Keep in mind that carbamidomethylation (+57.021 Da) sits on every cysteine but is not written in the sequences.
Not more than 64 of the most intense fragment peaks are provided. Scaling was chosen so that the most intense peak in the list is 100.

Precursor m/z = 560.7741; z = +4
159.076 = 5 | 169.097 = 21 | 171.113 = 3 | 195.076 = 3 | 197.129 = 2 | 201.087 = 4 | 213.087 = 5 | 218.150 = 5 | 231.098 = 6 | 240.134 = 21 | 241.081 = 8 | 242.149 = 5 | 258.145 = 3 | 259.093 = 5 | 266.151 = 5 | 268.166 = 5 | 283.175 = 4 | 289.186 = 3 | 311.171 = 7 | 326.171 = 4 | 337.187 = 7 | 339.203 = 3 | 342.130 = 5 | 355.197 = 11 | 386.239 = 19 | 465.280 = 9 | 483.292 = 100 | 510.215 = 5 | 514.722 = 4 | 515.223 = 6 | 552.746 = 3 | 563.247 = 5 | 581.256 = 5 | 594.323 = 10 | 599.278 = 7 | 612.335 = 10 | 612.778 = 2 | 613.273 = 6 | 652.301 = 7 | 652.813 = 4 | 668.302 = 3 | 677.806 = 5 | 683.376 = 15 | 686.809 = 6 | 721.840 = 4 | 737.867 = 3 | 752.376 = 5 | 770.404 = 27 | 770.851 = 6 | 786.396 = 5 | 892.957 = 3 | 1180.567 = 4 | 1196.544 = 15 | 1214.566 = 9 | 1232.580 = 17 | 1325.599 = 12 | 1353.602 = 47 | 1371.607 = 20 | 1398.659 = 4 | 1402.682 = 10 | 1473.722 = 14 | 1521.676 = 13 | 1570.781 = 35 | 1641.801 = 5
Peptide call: EETPAAAPAVAPVEVSAEPPAAK plus a calcium ion in place of two protons (+37.947 Da), site not determined
Chance of being right: 90%
Alternatives: none found
Protein match: Uncharacterized protein (SMACR_03483, A0A8S8ZQJ9)
Matched peaks: 483.292: y(5); 1353.602: b(14)-H2O; 1570.781: y(16); 770.404: y(8); 169.097: internal-PA; 240.134: internal-PAA; 1371.607: b(14); 386.239: y(4); 1232.580: y(12); 683.376: y(7); 1473.722: y(15); 1402.682: y(14); 612.335: y(6); 594.323: y(6)-H2O; 1214.566: y(12)-H2O; 241.081: b(2)-H2O; 311.171: internal-PAAA; 652.301: b(7)-H2O; 337.187: internal-PPAA; 231.098: a(2); 259.093: b(2); 342.130: b(3)-H2O; 242.149: y(5)^2; 1641.801: y(17); 218.150: y(2); 159.076: internal-SA; 510.215: b(5)-H2O; 268.166: internal-PAV; 266.151: internal-PPA; 581.256: b(6)-H2O; 201.087: internal-AE; 289.186: y(3); 171.113: internal-AV; 258.145: internal-VSA; 339.203: internal-APAV; 197.129: internal-PV

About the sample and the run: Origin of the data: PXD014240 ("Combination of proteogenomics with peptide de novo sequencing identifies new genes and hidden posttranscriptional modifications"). The sample was sourced from Sordaria macrospora. Recorded for this sample: strain: R19027 (wild type); genotype: wild type; genome: PRJNA391581; material: mycelium; time: 7 days; medium: BMM liquid medium; method: trypsin digestion, pH 8. Protease: trypsin.